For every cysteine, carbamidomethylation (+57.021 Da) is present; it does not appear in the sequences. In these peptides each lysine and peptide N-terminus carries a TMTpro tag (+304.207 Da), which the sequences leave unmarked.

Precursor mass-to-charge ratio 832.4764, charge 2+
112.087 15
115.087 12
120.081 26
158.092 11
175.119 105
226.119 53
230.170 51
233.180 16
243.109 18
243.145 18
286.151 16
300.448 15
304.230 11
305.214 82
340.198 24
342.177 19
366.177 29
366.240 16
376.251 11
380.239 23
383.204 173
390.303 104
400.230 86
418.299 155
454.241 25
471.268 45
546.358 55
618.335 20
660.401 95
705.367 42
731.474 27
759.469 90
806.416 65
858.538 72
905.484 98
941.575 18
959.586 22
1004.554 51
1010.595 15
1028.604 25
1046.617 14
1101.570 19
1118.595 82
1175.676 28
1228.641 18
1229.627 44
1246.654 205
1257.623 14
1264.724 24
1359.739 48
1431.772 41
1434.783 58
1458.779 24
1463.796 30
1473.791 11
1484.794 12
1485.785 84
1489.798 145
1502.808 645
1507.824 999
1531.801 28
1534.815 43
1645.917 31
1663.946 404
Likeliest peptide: IQNVVTSFAPQR
ID confidence: secure, 99%
Other possibilities: none found
Modified residues: only the fixed ones
Formula: C68[13C]7H123N19[15N]2O21
Calculated mass: 1662.9378 Da
Bonds covered: 10 of 11
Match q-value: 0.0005
Organism: Homo sapiens
Observed mass: 1662.938 Da
Residues the ladder does not order: P10-Q11
Labelled peaks:
1663.95 → precursor
1246.65 → y11
383.20 → y3-NH3
418.30 → b1
175.12 → y1
390.30 → a1
905.48 → y8
660.40 → b3
759.47 → b4
400.23 → y3
1118.60 → y10
305.21 → tag ion
858.54 → b5
806.42 → y7
546.36 → b2
1004.55 → y9
471.27 → y4
1229.63 → y11-NH3
705.37 → y6
1175.68 → b8-H2O
731.47 → a4
120.08 → immonium F
454.24 → y4-NH3
1028.60 → b7-H2O
1264.72 → b9
959.59 → b6
618.34 → y5
1101.57 → y10-NH3
342.18 → int(QNV)
941.58 → b6-H2O
1228.64 → y11-H2O
286.15 → y2-NH3
112.09 → immonium R-NH3
1046.62 → b7
158.09 → y1-NH3

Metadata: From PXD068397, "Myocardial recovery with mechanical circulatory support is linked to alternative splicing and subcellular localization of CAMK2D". Source organism: Homo sapiens. The study seeks molecular signatures of myocardial recovery (reverse remodeling) after left ventricular assist device support in heart failure. Paired pre- and post-LVAD myocardial samples from responders and non-responders, plus non-failing control hearts, were profiled by RNA-seq and TMT proteomics and phosphoproteomics, with follow-up in rodent cardiomyocytes and engineered heart tissues. The protein sample was treated with trypsin for digestion. Instrument | Q Exactive HF-X. Fragments with a clear isotope pattern were recalculated as singly charged ions.